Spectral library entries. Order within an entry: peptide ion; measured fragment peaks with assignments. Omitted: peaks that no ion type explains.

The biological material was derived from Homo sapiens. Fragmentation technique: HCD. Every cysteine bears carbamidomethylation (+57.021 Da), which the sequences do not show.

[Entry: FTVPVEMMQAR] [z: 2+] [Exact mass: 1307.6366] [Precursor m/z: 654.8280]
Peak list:
102.056[0.01] immonium E;120.081[0.19] immonium F;169.134[0.24] int VP-CO;173.129[0.03] int TV-CO;175.119[0.05] y_1;197.129[0.14] int VP;201.124[0.08] int TV;221.129[0.11] a_2;229.119[0.01] int VE;231.113[0.47] b_2-H2O;
246.156[0.01] y_2;249.124[0.15] b_2;326.171[0.05] int PVE;330.182[0.09] b_3-H2O;374.215[0.03] y_3;457.210[0.03] int PVEM;481.234[0.28] y_8²⁺;505.255[0.05] y_4;530.767[0.03] y_9²⁺;636.296[0.13] y_5;
765.340[0.36] y_6;864.408[0.15] y_7;944.430[0.02] y_8-NH3;961.461[1.00] y_8;1060.533[0.07] y_9
$$$$
Estimated confidence: secure

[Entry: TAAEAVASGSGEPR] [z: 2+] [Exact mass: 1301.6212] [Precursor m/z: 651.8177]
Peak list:
145.097[0.09] a_2;173.092[0.25] b_2;201.087[0.15] int AE;244.129[0.22] b_3;272.124[0.21] int AAE;272.172[0.35] y_2;355.161[0.15] b_4-H2O;373.170[0.08] b_4;426.202[0.08] b_5-H2O;444.209[0.10] b_5;
543.271[0.05] b_6;545.266[0.05] y_5;602.287[0.28] y_6;689.321[0.42] y_7;760.356[1.00] y_8;859.424[0.47] y_9;930.459[0.32] y_10;1130.545[0.16] y_12
$$$$
Estimated confidence: secure